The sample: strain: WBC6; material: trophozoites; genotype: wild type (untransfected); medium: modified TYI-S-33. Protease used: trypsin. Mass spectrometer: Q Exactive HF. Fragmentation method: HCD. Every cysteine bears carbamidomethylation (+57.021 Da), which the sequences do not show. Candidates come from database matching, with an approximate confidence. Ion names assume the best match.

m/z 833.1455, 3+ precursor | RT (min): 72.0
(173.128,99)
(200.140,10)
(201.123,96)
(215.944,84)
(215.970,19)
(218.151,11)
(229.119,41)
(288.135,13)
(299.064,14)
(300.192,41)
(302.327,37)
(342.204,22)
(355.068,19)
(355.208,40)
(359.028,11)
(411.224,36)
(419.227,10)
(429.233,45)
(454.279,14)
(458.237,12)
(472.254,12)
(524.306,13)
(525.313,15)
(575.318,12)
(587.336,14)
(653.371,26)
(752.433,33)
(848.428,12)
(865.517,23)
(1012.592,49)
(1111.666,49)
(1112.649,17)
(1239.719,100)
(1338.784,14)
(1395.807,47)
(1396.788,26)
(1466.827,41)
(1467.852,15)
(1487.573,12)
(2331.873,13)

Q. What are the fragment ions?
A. {"a2": 173.128, "y2-18": 200.140, "b2": 201.123, "y2": 218.151, "internal-VE": 229.119, "b3": 300.192, "internal-IVE": 342.204, "y3": 355.208, "b4-18": 411.224, "internal-ASFL": 419.227, "b4": 429.233, "y4": 454.279, "b5-18": 524.306, "y5": 525.313, "y6": 653.371, "y7": 752.433, "y8": 865.517, "y9": 1012.592, "y10": 1111.666, "y12": 1239.719, "y13": 1338.784, "y14": 1395.807}

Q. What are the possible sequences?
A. SIVELAASFLAGVGAVFLVQAVHAK - 0.99